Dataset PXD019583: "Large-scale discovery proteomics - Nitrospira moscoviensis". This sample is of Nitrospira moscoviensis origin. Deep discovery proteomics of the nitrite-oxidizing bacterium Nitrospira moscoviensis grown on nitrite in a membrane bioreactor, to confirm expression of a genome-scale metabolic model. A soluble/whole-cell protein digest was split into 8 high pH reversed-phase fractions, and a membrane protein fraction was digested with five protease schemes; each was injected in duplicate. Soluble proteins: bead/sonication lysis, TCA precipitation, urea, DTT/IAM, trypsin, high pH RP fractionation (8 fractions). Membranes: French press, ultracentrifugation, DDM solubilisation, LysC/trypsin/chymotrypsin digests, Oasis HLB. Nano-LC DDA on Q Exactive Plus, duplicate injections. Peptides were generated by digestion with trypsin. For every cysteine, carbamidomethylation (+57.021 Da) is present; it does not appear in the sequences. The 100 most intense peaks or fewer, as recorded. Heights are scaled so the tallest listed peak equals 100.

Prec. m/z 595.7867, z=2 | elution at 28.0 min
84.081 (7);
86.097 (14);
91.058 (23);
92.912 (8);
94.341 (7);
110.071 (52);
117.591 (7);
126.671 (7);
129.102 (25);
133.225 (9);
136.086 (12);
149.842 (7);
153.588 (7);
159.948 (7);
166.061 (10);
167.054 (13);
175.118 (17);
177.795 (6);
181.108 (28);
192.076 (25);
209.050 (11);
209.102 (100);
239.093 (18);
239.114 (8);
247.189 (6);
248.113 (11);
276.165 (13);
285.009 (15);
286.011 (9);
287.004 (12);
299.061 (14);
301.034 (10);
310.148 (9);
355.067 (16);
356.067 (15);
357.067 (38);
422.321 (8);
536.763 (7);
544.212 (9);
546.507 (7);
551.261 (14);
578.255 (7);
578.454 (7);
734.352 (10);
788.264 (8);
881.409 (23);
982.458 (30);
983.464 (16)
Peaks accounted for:
- immonium H, 110.071
- y1, 175.118
- a2, 181.108
- b2, 209.102
- b3, 310.148
- y9-H2O++, 551.261
- y6, 734.352
- y7, 881.409
- y8, 982.458
- y8 13C, 983.464
Sequence: AHTFTNWSAR, probability 70%; something unlisted, probability 30%
Precursor neutral mass: 1189.559 Da